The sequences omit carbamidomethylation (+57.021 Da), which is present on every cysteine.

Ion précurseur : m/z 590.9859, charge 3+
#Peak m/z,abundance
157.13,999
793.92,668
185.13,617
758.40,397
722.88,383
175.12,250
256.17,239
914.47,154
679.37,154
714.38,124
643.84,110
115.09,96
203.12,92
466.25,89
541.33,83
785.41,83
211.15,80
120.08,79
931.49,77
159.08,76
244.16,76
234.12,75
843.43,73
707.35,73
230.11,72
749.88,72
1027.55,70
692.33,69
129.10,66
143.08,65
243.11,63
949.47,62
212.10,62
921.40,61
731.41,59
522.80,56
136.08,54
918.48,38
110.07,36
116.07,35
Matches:
  ALAASANQIAESEAIRR (0.99)
Mods: none
Calculated monoisotopic mass: 1769.9384 Da
Bonds covered: 9 of 16
Species: Neurospora crassa
Residues whose order the peaks leave open: A1-L2, N7-Q8, A10-E11, S12-R16
Assignments: 115.09 -> internal AA-28, 143.08 -> internal AA, 157.13 -> a2, 159.08 -> internal AS, 175.12 -> y1, 185.13 -> b2, 212.10 -> internal AAS-18, 230.11 -> internal AAS, 243.11 -> internal NQ, 256.17 -> b3, 466.25 -> y8^2, 522.80 -> y9^2, 643.84 -> y11^2, 679.37 -> y12^2, 714.38 -> y6-17, 722.88 -> y13^2, 731.41 -> y6, 749.88 -> y14-17^2, 758.40 -> y14^2, 785.41 -> y15-17^2, 793.92 -> y15^2, 843.43 -> y7-17, 914.47 -> y8-17, 931.49 -> y8, 1027.55 -> y9-17

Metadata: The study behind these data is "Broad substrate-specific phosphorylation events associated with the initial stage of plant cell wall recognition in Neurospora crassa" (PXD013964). Organism: Neurospora crassa. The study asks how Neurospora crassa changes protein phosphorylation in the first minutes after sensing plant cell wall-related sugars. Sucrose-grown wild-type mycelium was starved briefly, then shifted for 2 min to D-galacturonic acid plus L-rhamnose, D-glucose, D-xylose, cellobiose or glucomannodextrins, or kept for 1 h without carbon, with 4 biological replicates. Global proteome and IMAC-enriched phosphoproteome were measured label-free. Sample conditions: strain: FGSC 2489; genotype: wild type; medium: Vogel's salts, pre-grown on 2% sucrose; treatment: cellobiose; dose: 0.5%; time: 2 minute. Protease used: trypsin. What were the spectra measured on? Q Exactive.